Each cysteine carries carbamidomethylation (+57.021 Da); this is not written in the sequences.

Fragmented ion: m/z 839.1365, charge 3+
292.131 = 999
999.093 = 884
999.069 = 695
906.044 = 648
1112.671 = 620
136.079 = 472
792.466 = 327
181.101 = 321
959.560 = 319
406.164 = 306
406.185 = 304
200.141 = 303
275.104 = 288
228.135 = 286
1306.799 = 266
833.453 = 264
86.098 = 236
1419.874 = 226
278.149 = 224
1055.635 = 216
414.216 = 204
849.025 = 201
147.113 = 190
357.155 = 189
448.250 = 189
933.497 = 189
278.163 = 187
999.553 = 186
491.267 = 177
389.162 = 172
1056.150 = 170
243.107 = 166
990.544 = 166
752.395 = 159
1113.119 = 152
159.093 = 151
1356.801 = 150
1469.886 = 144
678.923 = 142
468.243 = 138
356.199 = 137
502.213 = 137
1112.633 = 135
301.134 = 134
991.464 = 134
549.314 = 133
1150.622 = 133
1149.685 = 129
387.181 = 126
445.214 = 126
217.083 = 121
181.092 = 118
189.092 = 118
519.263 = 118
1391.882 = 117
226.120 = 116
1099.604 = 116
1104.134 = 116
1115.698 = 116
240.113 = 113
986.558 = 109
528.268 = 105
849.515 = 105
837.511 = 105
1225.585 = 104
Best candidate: YQNIWNINLQLRPSLITGIMK (confidence 99%)
PTMs: none; Formula: C115H187N31O30S; Calculated monoisotopic mass: 2514.3781 Da; Backbone bonds with an ion: 13 of 20; From protein: Glutathione S-transferase kappa 1 (GSTK1, Q9Y2Q3); Location: 29-49; Observed mass: 2514.388 Da
Fragment ions: 86.098 -> immonium L/I | 147.113 -> y1 | 159.093 -> immonium W | 200.141 -> int. NI-CO | 228.135 -> int. NI | 243.107 -> int. QN | 275.104 -> b2-NH3 | 278.149 -> y2 | 292.131 -> b2 | 414.216 -> int. NIW | 448.250 -> y4 | 519.263 -> b4 | 549.314 -> y5 | 792.466 -> y14 2+ | 833.453 -> prec-NH3 3+ | 849.025 -> y15 2+ | 906.044 -> y16 2+ | 959.560 -> y9 | 990.544 -> y17-NH3 2+ | 999.069 -> y17 2+ | 1055.635 -> y18 2+ | 1104.134 -> y19-NH3 2+ | 1112.633 -> y19 2+ | 1356.801 -> y12 | 1469.886 -> y13

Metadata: The biological source of the sample is Homo sapiens. Digested with trypsin. Acquired on TripleTOF 5600.